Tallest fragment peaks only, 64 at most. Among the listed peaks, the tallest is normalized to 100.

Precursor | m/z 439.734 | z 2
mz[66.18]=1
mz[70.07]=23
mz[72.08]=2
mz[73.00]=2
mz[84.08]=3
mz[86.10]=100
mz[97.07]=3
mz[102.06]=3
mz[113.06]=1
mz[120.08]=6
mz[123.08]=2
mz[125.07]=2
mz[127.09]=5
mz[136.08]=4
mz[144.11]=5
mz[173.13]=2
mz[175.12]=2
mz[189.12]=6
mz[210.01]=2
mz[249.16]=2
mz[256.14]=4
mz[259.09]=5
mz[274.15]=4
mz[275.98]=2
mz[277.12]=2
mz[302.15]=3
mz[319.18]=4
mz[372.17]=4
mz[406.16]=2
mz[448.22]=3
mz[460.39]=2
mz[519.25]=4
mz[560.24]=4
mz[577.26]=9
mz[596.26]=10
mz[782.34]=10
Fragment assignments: 86.10 (imm(L/I)); 102.06 (imm(E)); 120.08 (imm(F)); 144.11 (a_1); 189.12 (y_2); 259.09 (internal EE); 277.12 (internal FE); 302.15 (b_2-NH3); 319.18 (b_2); 372.17 (internal EEL); 406.16 (internal FEE); 448.22 (b_3); 560.24 (b_4-NH3); 577.26 (b_4)
Interpretation: K[Carbamyl]FEELLG 0.30

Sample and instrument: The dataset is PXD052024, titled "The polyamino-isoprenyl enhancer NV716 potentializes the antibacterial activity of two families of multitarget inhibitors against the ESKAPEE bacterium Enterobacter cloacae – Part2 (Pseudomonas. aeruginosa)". The origin of the sample is Pseudomonas aeruginosa BWHPSA046. Target proteins of the cyclophostin/cyclipostin analog inhibitor probe CyC32yne were captured from a total lysate of Pseudomonas aeruginosa PAO1 by click-chemistry activity-based protein profiling. Probe-treated lysate was compared with a DMSO control lysate by label-free proteomics. Enzyme: trypsin. The measurements were made on Q Exactive Plus. Processing: isotope clusters collapsed and converted to charge 1; other peaks left as measured.